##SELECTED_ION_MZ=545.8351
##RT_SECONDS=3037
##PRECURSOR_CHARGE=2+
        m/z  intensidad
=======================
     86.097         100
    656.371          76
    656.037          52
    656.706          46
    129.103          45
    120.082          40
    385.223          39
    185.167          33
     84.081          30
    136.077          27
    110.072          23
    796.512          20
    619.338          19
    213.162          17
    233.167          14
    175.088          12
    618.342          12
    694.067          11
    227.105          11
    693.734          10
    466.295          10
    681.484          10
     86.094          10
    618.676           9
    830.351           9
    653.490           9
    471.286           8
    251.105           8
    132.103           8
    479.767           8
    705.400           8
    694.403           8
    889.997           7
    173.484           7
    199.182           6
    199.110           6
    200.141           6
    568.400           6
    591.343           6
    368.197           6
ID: VLRKAIDYI 99%
PTMs: none; Monoisotopic mass: 1089.6546 Da; Mass error: +0.9 ppm; Bond coverage: 5 of 8; Neutral mass: 1089.656 Da; Order not shown by the fragments: V1-L2, R3-A5
Annotated peaks:
84.081,K-NH3 immonium
86.097,L/I immonium
132.103,y1
136.077,Y immonium
185.167,a2
213.162,b2
471.286,b8-H2O++
568.400,b5
653.490,a6
681.484,b6
796.512,b7

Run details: The sample was prepared from Homo sapiens. The peptides were not produced by a protease digestion step. Instrument: Orbitrap Fusion, HCD.